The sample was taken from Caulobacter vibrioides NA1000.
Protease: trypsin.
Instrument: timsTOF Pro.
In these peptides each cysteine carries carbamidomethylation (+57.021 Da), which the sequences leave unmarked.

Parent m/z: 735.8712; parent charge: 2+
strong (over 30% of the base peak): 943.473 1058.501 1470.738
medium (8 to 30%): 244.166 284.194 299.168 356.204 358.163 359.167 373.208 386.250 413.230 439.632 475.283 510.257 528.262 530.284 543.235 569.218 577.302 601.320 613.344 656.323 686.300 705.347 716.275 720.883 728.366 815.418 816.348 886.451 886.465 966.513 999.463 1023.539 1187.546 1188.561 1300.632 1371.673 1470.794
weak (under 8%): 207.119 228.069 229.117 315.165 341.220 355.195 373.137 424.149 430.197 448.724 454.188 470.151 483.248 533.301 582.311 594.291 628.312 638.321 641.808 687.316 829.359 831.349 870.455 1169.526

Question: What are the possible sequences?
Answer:
* VALEDGADVEVEPK	secure, 99%

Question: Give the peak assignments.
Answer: 1058.501 [y_10]; 943.473 [y_9]; 1470.738 [parent]; 815.418 [y_7]; 1300.632 [y_12]; 1371.673 [y_13]; 601.320 [y_5]; 886.451 [y_8]; 1187.546 [y_11]; 999.463 [b_10]; 528.262 [b_5]; 358.163 [internal LED]; 284.194 [b_3]; 656.323 [b_7]; 244.166 [y_2]; 373.208 [y_3]; 510.257 [b_5-H2O]; 355.195 [y_3-H2O]; 1169.526 [y_11-H2O]; 641.808 [y_12-H2O^2]; 638.321 [b_7-H2O]; 373.137 [internal EDGA]; 229.117 [internal VE]

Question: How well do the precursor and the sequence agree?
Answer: A theoretical m/z of 735.8698 puts the error at +2.0 ppm.

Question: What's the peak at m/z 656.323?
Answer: The peak at m/z 656.323 is b_7: the first 7 residues (VALEDGA), charge 1+.

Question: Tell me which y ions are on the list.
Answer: y2, y3, y5, y7, y8, y9, y10, y11, y12 and y13.

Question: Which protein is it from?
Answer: Bifunctional glutamine synthetase adenylyltransferase/adenylyl-removing enzyme (glnE, Q9A4S7), residues 934 to 947.